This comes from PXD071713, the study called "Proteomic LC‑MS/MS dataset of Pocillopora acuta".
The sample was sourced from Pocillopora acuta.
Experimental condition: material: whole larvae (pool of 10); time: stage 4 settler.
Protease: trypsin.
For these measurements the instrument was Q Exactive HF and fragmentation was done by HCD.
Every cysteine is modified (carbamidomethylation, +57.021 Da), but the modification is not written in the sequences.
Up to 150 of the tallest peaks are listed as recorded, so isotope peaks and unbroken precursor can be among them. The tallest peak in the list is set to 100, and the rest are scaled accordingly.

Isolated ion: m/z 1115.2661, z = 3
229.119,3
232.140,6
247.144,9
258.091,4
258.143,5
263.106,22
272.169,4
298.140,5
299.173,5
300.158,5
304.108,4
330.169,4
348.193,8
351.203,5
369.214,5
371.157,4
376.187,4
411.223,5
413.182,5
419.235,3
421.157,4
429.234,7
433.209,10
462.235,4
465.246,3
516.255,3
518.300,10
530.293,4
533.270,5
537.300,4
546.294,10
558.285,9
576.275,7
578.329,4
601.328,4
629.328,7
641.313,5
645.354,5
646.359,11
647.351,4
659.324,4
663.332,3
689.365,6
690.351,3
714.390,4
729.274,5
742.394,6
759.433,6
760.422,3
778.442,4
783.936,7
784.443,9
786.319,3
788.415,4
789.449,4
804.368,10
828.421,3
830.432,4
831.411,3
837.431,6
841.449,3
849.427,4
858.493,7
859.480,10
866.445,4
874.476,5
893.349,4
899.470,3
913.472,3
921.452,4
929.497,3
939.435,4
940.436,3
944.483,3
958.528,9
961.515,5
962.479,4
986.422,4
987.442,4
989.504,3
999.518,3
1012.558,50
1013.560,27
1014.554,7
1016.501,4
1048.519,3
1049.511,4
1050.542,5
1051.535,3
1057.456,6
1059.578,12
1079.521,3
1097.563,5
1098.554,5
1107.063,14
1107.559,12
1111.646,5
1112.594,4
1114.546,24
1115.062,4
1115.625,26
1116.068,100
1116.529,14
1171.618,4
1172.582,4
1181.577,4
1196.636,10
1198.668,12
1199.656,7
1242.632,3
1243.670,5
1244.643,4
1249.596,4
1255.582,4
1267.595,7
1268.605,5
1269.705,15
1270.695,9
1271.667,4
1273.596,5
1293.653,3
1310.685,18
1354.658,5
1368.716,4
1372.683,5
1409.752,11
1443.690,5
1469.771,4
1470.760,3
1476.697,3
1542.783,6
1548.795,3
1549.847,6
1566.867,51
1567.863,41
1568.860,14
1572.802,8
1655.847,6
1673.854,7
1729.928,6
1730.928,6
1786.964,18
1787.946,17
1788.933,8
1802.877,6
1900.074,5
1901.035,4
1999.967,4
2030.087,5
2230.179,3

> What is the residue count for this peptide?
Residues: 32.

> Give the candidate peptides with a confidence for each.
{"FVEGIVNVASVSLEIGYPTVASVPHSIINGFK": "very strong"}

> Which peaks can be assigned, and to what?
247.144	b2
258.143	internal VAS
300.158	internal EGI
330.169	internal SLE
348.193	a3
351.203	y3
369.214	internal PTVA
376.187	b3
429.234	internal VSLE
433.209	b4
465.246	y4
518.300	a5
546.294	b5
578.329	y5
778.442	y7
783.936	y15++
784.443	y15++ isotope
841.449	b8-NH3
999.518	b10-NH3
1012.558	y9
1013.560	y9 isotope
1198.668	y11
1243.670	y24++
1269.705	y12
1549.847	y15-NH3
1566.867	y15
1567.863	y15 isotope
1568.860	y15 2nd isotope
1729.928	y16
1730.928	y16 isotope
1786.964	y17